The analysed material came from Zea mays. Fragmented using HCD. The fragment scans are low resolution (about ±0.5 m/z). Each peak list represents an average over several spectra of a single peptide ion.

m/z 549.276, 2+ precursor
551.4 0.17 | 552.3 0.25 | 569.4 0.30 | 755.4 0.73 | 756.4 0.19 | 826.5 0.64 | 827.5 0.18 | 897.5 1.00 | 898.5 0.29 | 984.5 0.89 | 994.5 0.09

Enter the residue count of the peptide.
9 residues long.

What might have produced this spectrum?
  LSAAWQMYK, 0.99

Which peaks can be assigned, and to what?
* 569.4 = y(4)
* 755.4 = y(5)
* 826.5 = y(6)
* 897.5 = y(7)
* 984.5 = y(8)
* 551.4 = y(4)-H2O
* 552.3 = y(4)-NH3
* 756.4 = y(5)+i
* 827.5 = y(6)+i
* 898.5 = y(7)+i